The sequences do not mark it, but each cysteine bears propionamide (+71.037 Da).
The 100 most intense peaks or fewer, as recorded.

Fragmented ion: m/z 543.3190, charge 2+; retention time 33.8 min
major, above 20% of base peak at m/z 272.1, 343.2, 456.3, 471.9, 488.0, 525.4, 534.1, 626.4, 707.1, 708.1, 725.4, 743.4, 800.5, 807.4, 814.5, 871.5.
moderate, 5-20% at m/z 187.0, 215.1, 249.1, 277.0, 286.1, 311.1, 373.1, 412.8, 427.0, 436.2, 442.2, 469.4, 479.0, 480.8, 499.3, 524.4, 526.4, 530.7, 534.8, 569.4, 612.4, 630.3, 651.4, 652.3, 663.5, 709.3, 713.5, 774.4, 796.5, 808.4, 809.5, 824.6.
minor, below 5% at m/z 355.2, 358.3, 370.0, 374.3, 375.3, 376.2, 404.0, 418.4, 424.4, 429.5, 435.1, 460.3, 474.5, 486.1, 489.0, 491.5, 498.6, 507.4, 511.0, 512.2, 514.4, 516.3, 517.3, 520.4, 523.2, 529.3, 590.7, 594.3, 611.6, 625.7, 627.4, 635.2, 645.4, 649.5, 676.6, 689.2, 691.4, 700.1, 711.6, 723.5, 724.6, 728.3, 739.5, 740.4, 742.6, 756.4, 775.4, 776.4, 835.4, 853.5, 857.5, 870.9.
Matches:
1. TIASSGILAPR | 0.99
Modifications: none
Molecular formula: C47H84N14O15
Calculated monoisotopic mass: 1084.6241 Da
Error: -0.6 ppm
Cleavages seen: 8 of 10
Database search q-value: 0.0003
Measured neutral mass: 1084.623 Da
Residues whose order the peaks leave open: T1-I2, P10-R11
Peak labels:
* 272.1 = y(2)
* 343.2 = y(3)
* 456.3 = y(4)
* 569.4 = y(5)
* 626.4 = y(6)
* 713.5 = y(7)
* 800.5 = y(8)
* 871.5 = y(9)
* 436.2 = y(9)²⁺
* 215.1 = b(2)
* 286.1 = b(3)
* 460.3 = b(5)
* 630.3 = b(7)
* 743.4 = b(8)
* 814.5 = b(9)
* 355.2 = b(4)-H2O
* 442.2 = b(5)-H2O
* 499.3 = b(6)-H2O
* 612.4 = b(7)-H2O
* 725.4 = b(8)-H2O
* 796.5 = b(9)-H2O
* 534.1 = p-H2O²⁺
* 627.4 = y(6) isotope

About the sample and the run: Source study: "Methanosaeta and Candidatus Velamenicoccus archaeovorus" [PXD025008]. Sample details: run type: fraction series; organism: Methanosaeta and Candidatus Velamenicoccus archaeovorus (enrichment culture); material: cells; medium: methanogenic medium with limonene as carbon source; extract: 10 000 S pellet (10kS cells); fraction: gel slice 10. Digested with trypsin. Recorded with CID fragmentation (instrument: LTQ Orbitrap Velos). Fragments were measured at unit resolution, so match them within 0.5 m/z.